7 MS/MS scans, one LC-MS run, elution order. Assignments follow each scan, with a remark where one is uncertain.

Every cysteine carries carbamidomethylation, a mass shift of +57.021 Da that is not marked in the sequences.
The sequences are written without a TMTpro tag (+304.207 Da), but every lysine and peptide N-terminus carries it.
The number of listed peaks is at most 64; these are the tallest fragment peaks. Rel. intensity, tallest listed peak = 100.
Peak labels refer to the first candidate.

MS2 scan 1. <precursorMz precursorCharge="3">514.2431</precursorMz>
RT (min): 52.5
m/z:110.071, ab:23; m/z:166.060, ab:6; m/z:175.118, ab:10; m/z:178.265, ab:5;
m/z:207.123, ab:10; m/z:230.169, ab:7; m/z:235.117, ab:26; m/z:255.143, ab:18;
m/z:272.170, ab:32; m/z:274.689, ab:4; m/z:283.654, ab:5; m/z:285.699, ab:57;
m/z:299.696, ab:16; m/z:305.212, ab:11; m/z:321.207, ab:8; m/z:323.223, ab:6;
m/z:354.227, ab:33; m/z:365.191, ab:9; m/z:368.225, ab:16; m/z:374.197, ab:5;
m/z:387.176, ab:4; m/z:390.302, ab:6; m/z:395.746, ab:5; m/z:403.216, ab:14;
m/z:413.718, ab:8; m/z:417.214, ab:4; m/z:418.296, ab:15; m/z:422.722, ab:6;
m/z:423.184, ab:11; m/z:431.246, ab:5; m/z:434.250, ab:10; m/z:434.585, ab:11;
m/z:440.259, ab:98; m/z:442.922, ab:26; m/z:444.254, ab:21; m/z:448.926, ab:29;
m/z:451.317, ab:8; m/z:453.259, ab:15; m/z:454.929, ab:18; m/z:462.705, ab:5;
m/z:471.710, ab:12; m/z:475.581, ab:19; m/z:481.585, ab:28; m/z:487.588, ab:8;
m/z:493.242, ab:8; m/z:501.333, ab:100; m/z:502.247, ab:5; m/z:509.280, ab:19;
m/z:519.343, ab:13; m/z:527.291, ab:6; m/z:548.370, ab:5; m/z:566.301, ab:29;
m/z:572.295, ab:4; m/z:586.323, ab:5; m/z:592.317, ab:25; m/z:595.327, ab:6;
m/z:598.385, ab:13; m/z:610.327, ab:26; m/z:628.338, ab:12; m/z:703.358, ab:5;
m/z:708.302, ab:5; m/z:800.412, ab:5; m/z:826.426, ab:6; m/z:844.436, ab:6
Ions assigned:
  175.118 y1 +R
  272.170 y2 +P
  440.259 y4 +PA
  708.302 y6 +TS[Phospho]
  423.184 y7++ +H
  471.710 y8++ +P
  418.296 b1 +I
  417.214 b4++ +T[Phospho]PH
  255.143 y2-NH3
  509.280 y5-H3PO4
  610.327 y6-H3PO4
  374.197 y7-H3PO4++
  844.436 y8-H3PO4
  422.722 y8-H3PO4++
  462.705 y8-H2O++
  501.333 b2-H3PO4
  598.385 b3-H3PO4
  368.225 b4-H3PO4++
  502.247 b6-H3PO4++
  390.302 a1
  481.585 p-H3PO4+++
  207.123 internal PH-CO
  235.117 internal PH
  110.071 imm. H
  305.212 intact tag
Hits:
  IT[Phospho]PHTS[Phospho]PAPR (weak)
  IT[Phospho]PHT[Phospho]SPAPR (weak)

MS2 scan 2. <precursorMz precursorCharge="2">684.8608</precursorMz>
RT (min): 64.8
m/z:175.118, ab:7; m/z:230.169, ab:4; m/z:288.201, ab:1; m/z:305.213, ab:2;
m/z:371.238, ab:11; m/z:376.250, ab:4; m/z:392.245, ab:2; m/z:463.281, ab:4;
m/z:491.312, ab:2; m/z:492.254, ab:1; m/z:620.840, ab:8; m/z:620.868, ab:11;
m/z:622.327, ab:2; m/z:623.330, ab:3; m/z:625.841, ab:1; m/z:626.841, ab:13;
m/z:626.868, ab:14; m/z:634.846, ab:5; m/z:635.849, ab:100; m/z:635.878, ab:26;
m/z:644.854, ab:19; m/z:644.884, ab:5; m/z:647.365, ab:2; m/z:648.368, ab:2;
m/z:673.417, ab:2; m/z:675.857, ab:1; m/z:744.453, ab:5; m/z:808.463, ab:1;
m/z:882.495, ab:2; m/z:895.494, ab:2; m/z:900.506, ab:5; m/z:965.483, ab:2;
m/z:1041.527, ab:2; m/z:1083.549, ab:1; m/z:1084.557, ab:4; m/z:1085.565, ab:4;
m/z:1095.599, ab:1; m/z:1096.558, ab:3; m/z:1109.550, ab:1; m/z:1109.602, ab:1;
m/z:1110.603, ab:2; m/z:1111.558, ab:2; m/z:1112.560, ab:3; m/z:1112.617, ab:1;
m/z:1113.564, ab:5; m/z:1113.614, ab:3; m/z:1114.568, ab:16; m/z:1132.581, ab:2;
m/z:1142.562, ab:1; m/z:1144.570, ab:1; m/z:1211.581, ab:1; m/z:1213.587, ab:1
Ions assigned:
  175.118 y1 +R
  371.238 y3 +PV
  376.250 b1 +A
  463.281 b2 +S
  673.417 b4 +PL
  744.453 b5 +A
  808.463 y8-H3PO4
  895.494 y9-H3PO4
  900.506 b7-H3PO4
  635.878 p-H3PO4++
  675.857 p-H2O++
  305.213 intact tag
Hits:
  ASPLASS[Phospho]PVR (strong)
  ASPLAS[Phospho]SPVR (very weak)
Theoretical neutral mass: 1367.7135 Da | Mass error: -4.7 ppm | Intensity explained: 21% | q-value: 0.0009 | Cleavage: one end was not made by the enzyme

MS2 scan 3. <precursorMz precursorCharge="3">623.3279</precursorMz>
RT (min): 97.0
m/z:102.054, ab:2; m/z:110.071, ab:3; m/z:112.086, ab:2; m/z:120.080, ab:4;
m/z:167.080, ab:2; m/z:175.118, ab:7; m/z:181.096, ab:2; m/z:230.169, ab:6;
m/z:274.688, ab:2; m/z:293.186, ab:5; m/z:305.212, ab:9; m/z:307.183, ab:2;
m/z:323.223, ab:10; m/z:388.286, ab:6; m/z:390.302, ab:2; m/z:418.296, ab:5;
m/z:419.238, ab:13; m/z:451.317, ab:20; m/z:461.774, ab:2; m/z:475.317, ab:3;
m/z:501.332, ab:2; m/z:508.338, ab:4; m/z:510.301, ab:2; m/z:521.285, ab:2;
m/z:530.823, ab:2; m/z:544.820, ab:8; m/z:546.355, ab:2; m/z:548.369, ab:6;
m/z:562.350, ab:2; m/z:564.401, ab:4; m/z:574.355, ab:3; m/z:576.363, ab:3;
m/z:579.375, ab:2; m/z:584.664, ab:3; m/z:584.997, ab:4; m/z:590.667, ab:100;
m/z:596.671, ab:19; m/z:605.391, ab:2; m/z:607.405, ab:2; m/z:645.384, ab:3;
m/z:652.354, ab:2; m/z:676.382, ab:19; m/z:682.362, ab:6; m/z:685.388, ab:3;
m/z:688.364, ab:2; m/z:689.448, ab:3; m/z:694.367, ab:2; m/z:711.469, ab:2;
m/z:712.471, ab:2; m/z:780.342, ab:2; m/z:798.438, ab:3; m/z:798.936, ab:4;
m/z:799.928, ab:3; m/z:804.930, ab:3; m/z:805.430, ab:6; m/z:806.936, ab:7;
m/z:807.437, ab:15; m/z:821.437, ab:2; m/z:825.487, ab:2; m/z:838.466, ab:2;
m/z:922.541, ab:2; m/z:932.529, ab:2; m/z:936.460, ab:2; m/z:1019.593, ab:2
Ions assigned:
  175.118 y1 +R
  419.238 y3 +PF
  780.342 y6 +PPS[Phospho]
  418.296 b1 +I
  475.317 b2 +G
  576.363 b3 +T
  689.448 b4 +L
  932.529 b6 +QD
  544.820 b7++ +R
  682.362 y6-H3PO4
  838.466 y7-H3PO4
  676.382 b10-H3PO4++
  798.438 b12-H3PO4++
  390.302 a1
  548.369 a3
  590.667 p-H3PO4+++
  112.086 imm. R-NH3
  120.080 imm. F
  305.212 intact tag
  798.936 b12-H3PO4++ isotope
Hits:
  IGTLQDRPPS[Phospho]PFR (very strong)
Theoretical neutral mass: 1866.9678 Da | Mass error: -3.2 ppm | Intensity explained: 54% | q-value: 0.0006

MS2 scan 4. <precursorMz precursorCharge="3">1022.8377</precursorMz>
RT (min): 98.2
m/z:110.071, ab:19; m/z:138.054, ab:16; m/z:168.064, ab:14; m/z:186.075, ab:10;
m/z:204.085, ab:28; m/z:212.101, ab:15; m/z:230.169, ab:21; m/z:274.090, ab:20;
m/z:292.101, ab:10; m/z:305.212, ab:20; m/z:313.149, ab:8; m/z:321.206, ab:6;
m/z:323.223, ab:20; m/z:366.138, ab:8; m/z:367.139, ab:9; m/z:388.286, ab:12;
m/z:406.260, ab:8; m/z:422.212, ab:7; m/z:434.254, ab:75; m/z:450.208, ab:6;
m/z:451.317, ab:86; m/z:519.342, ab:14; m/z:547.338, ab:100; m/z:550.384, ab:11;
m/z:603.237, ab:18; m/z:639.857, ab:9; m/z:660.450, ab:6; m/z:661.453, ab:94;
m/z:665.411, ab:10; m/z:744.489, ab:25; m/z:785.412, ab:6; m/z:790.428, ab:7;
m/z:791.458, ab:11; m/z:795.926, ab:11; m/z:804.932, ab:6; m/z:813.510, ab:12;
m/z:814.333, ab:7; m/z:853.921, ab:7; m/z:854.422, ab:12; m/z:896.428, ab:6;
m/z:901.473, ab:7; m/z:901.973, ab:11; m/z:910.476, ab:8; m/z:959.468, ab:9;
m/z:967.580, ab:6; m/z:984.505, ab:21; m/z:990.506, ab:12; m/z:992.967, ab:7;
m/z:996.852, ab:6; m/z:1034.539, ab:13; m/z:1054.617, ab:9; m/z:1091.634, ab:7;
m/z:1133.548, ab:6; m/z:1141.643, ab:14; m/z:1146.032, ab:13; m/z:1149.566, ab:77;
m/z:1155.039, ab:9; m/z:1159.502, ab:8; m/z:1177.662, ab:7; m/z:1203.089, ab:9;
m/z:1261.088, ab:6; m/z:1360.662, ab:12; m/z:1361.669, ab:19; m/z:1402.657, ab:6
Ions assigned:
  451.317 y1 +K
  661.453 y3 +PL
  1177.662 y9
  853.921 y13++
  959.468 y15++ +PN
  434.254 b1 +E
  547.338 b2 +I
  791.458 b4 +PF
  1034.539 b6 +NE
  1149.566 b7 +D
  1360.662 b9 +PN
  744.489 y4-H2O
  804.932 y13-H3PO4++
  910.476 y15-H3PO4++
  896.428 b13-H3PO4++
  406.260 a1
  519.342 a2
  212.101 internal PN
  603.237 internal PFNED
  110.071 imm. H
  305.212 intact tag
  854.422 y13++ isotope
  1361.669 b9 isotope
Hits:
  EIPFNEDPNPNT[Phospho]HSSGPSTPLK (weak)
  EIPFNEDPNPNTHSSGPST[Phospho]PLK (very weak)

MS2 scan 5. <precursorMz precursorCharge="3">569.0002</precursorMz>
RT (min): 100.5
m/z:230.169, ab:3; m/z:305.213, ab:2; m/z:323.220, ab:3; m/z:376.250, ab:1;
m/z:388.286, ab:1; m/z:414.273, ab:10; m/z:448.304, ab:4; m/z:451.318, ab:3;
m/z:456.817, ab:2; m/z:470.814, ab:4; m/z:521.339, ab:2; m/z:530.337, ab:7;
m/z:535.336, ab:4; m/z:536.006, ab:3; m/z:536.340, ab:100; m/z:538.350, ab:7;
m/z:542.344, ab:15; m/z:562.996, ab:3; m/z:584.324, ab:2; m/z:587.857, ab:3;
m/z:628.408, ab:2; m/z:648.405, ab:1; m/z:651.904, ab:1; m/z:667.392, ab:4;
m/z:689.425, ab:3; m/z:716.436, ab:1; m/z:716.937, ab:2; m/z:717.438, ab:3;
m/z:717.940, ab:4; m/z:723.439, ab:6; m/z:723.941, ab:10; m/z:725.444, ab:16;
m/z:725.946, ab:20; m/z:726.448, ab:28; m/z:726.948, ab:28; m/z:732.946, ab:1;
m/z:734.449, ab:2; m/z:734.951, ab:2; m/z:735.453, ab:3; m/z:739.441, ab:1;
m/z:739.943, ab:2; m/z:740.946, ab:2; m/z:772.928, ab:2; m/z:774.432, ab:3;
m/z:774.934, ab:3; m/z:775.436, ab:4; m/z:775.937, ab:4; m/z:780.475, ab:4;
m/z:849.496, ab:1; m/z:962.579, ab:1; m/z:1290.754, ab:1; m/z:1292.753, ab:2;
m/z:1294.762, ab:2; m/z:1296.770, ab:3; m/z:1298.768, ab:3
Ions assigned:
  451.318 y1 +K
  538.350 y2 +S
  667.392 y3 +E
  780.475 y4 +L
  376.250 b1 +A
  323.220 b3++ +LR
  584.324 b7++
  849.496 y5-H3PO4
  962.579 y6-H3PO4
  628.408 b3-NH3
  414.273 b5-H3PO4++
  470.814 b6-H3PO4++
  535.336 b7-H3PO4++
  536.340 p-H3PO4+++
  562.996 p-H2O+++
  305.213 intact tag
Hits:
  ALRLS[Phospho]LESK (very strong)
Theoretical neutral mass: 1703.9832 Da | Mass error: -2.6 ppm | Intensity explained: 43% | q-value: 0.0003

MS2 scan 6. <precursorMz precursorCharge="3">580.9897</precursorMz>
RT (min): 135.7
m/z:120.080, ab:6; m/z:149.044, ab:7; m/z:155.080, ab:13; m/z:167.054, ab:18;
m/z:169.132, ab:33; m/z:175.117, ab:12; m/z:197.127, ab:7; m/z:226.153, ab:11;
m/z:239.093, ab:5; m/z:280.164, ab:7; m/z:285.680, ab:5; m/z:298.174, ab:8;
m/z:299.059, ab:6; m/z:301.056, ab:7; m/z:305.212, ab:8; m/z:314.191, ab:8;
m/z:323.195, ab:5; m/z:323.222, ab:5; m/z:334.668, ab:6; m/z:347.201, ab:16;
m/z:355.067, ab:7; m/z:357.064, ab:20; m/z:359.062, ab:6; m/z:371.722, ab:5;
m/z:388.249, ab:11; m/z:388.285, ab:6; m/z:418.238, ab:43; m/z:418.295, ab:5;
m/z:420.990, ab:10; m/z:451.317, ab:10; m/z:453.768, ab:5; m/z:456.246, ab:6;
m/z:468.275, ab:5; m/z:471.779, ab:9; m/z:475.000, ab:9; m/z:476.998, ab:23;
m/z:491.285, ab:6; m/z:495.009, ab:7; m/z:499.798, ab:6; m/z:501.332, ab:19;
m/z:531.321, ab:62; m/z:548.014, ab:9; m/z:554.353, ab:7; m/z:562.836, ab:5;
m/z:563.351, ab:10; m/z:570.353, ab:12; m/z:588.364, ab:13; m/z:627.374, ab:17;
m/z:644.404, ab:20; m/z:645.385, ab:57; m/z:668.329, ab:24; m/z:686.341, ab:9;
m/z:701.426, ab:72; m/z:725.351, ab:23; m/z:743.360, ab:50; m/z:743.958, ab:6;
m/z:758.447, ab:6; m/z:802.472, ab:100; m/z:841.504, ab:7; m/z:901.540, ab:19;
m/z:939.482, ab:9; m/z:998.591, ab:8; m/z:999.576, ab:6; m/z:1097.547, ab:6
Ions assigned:
  175.117 y1 +R
  347.201 y3 +TA
  418.238 y4 +A
  531.321 y5 +L
  644.404 y6 +L
  701.426 y7 +G
  802.472 y8 +T
  901.540 y9 +V
  998.591 y10 +P
  499.798 y10++
  686.341 b3 +T[Phospho]LS
  743.360 b4 +G
  939.482 b6 +PV
  1097.547 b8 +TG
  627.374 y6-NH3
  314.191 y6-NH3++
  491.285 y10-NH3++
  501.332 b2-H3PO4
  588.364 b3-H3PO4
  668.329 b3-H2O
  645.385 b4-H3PO4
  725.351 b4-H2O
  841.504 b6-H3PO4
  999.576 b8-H3PO4
  155.080 internal GP
  169.132 internal PV-CO
  197.127 internal PV
  280.164 internal PVT-H2O
  298.174 internal PVT
  468.275 internal PVTGL
  305.212 intact tag
Hits:
  T[Phospho]LSGPVTGLLATAR (very strong)
Theoretical neutral mass: 1739.9507 Da | Mass error: -2.0 ppm | Intensity explained: 72% | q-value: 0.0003

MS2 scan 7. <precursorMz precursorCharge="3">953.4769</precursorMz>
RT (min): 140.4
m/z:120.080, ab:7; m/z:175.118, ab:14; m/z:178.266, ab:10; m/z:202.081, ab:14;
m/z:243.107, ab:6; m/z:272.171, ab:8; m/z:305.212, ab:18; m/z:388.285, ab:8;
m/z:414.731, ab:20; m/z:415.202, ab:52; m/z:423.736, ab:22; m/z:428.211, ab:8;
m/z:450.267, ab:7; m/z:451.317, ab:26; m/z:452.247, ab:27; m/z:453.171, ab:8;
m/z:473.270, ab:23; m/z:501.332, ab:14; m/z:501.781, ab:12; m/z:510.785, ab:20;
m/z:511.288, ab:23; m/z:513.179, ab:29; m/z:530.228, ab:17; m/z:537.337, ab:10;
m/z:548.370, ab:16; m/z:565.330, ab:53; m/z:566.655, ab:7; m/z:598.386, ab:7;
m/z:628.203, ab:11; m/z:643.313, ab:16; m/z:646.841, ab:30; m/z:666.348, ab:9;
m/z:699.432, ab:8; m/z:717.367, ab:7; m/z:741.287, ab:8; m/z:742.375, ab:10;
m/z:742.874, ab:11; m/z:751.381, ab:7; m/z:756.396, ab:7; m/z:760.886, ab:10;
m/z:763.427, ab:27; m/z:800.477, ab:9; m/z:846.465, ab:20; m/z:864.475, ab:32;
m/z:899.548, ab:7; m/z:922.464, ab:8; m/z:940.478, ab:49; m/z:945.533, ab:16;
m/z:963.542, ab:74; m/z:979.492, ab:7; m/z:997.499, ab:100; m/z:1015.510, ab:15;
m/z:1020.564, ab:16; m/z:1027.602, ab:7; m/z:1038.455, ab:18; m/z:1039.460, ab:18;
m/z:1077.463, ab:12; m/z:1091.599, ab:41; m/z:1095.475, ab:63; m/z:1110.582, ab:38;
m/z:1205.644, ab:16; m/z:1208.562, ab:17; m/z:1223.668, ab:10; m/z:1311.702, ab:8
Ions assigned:
  175.118 y1 +R
  513.179 y4 +GNS[Phospho]
  628.203 y5 +D
  741.287 y6 +L
  1038.455 y9 +PSL
  1095.475 y10 +G
  1208.562 y11 +L
  452.247 b1 +M[Oxidation]
  565.330 b2 +L
  763.427 b4 +PT
  864.475 b5 +T
  963.542 b6 +V
  1020.564 b7 +G
  1091.599 b8 +A
  1205.644 b9 +N
  415.202 y4-H3PO4
  530.228 y5-H3PO4
  643.313 y6-H3PO4
  756.396 y7-H3PO4
  940.478 y9-H3PO4
  997.499 y10-H3PO4
  1077.463 y10-H2O
  1110.582 y11-H3PO4
  1223.668 y12-H3PO4
  501.332 b2-CH4SO
  598.386 b3-CH4SO
  699.432 b4-CH4SO
  800.477 b5-CH4SO
  846.465 b5-H2O
  899.548 b6-CH4SO
  945.533 b6-H2O
  1027.602 b8-CH4SO
  537.337 a2
  202.081 internal NS
  243.107 internal GAN
  305.212 intact tag
  1039.460 y9 isotope
Hits:
  M[Oxidation]LPTTVGANSGTSLLGPSLLDGNS[Phospho]R (strong)
Theoretical neutral mass: 2857.4217 Da | Mass error: -4.5 ppm | Intensity explained: 72% | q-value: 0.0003

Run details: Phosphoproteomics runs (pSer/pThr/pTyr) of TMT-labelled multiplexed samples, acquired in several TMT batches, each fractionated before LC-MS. Sample details: fraction: 6. Digestion was done with trypsin. Note that fragmentation was by HCD.